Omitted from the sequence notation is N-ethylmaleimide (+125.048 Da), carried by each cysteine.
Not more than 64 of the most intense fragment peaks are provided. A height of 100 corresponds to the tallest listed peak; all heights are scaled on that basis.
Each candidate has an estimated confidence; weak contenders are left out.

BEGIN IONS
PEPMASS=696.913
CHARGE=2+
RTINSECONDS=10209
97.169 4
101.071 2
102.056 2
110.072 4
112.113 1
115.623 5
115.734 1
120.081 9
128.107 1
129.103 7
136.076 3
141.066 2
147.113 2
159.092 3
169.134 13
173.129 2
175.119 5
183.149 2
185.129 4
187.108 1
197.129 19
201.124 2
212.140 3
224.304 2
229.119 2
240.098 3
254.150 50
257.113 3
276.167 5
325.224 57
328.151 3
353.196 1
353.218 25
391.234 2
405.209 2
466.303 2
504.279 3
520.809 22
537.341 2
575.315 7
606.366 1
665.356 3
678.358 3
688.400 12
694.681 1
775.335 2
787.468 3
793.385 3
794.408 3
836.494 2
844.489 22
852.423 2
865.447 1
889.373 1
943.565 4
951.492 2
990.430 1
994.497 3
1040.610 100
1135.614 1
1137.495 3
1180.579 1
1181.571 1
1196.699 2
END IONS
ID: (+26.02)-LGGVPVGVIAVETR (90%)
Mods: an acetaldehyde adduct on the N-terminus | Calculated mass: 1391.8136 Da | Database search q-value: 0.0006 | Protein: Acetyl-CoA carboxylase, isoform A (Acc, A1Z784) | Taxon: Drosophila melanogaster | Measured neutral mass: 1391.811 Da
Peaks accounted for:
102.056,imm E
112.113,a1+
169.134,a2+
175.119,y1+
185.129,int IA
197.129,b2+
201.124,int VE-CO
229.119,int VE
254.150,b3+
276.167,y2+
325.224,a4+
353.218,b4+
405.209,y3+
466.303,int PVGVI
504.279,y4+
520.809,y10++
537.341,int PVGVIA
575.315,y5+
606.366,b7+
688.400,y6+
787.468,y7+
844.489,y8+
943.565,y9+
1040.610,y10+
1196.699,y12+

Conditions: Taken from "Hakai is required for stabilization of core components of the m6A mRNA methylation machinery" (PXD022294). The sample originates from Drosophila melanogaster. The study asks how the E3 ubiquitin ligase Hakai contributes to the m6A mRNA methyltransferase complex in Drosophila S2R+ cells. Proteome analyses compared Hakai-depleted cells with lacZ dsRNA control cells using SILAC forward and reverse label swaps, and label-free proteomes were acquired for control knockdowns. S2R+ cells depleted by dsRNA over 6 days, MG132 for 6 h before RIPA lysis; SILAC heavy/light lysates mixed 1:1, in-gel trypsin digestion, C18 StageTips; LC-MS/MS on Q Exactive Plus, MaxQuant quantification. Sample details: strain: S2R+; material: cells; genotype: control knockdown (lacZ dsRNA). Protein cleavage by trypsin. Precursors were fragmented using HCD; instrument: Q Exactive Plus.